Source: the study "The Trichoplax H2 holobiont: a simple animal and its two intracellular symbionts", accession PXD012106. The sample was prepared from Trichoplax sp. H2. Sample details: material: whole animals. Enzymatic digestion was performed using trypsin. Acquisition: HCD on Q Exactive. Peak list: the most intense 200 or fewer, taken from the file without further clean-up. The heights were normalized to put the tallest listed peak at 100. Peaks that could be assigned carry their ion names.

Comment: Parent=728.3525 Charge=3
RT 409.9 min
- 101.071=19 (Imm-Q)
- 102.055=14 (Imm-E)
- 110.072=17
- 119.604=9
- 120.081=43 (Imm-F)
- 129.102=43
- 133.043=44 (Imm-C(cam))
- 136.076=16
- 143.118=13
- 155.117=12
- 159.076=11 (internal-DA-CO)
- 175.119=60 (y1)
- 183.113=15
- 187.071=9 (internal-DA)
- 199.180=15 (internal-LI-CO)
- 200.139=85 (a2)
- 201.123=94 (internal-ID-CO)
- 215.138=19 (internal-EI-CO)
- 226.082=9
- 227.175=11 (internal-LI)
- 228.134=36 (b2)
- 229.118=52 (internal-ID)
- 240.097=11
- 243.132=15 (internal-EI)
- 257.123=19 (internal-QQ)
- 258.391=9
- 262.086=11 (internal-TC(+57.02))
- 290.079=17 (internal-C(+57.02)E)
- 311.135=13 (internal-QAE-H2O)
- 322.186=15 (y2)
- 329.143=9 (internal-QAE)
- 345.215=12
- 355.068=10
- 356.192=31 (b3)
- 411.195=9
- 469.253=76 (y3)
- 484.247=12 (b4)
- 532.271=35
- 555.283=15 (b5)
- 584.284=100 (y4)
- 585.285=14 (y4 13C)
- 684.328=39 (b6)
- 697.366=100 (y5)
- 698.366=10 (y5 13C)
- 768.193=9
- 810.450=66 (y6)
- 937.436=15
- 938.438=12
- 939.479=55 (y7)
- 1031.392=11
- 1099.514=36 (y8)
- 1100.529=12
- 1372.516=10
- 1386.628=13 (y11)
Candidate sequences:
1. NIQQAEIDATC(+57.02)ELIDFFR: very strong, 99%
Mods: carbamidomethylation on C11 | Monoisotopic mass: 2182.0365 Da | Precursor mass error: -0.4 ppm | Explained intensity: 80% | Backbone bonds with an ion: 14 of 17 | Protein match: Multifunctional fusion protein (TRIADDRAFT_26837, B3S075) | Residues whose order the peaks leave open: N1-I2, D8-T10